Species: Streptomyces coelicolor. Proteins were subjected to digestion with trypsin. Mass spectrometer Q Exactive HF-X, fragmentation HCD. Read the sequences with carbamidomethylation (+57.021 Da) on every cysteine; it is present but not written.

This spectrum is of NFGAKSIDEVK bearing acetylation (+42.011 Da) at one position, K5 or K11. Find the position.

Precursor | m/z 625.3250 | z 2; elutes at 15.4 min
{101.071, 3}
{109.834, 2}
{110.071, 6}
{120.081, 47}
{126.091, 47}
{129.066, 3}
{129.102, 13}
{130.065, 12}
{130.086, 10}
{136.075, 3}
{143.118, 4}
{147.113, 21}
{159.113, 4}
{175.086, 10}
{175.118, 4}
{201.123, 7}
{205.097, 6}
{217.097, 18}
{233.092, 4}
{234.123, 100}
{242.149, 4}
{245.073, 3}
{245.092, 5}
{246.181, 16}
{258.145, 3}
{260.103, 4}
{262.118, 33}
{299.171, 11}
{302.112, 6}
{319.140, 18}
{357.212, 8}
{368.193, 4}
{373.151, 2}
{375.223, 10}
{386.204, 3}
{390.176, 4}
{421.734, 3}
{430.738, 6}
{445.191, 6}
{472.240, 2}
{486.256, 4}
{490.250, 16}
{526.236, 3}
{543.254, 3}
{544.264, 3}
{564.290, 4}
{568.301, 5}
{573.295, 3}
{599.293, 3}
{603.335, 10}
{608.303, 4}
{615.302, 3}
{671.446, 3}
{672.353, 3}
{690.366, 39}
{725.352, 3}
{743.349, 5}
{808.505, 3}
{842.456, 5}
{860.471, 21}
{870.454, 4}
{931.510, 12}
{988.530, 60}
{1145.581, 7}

y(1)+ at 147.113, y(2)+ at 246.181 and y(6)+ at 690.366 can be explained by K5 but not by K11. Site: K5. Peptide: NFGAK(+42.01)SIDEVK.

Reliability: very strong, 99%
Annotated peaks: 101.07 is int. GA-CO, 120.08 is F immonium, 126.09 is K(ac)-NH3 immonium, 129.07 is int. GA, 129.10 is y(1)-H2O+, 130.09 is y(1)-NH3+, 143.12 is K(ac) immonium, 147.11 is y(1)+, 201.12 is int. SI, 205.10 is int. FG, 234.12 is a(2)+, 242.15 is int. AK(+42.01), 245.09 is b(2)-NH3+, 246.18 is y(2)+, 258.15 is int. K(+42.01)S, 262.12 is b(2)+, 299.17 is int. GAK(+42.01), 302.11 is b(3)-NH3+, 319.14 is b(3)+, 357.21 is y(3)-H2O+, 373.15 is b(4)-NH3+, 375.22 is y(3)+, 386.20 is int. GAK(+42.01)S, 390.18 is b(4)+, 421.73 is y(7)-H2O++, 430.74 is y(7)++, 445.19 is int. SIDE, 472.24 is y(4)-H2O+, 486.26 is y(9)-NH3++, 490.25 is y(4)+, 543.25 is b(5)-NH3+, 568.30 is y(10)++, 603.34 is y(5)+, 672.35 is y(6)-H2O+, 690.37 is y(6)+, 842.46 is y(7)-H2O+, 860.47 is y(7)+, 931.51 is y(8)+, 988.53 is y(9)+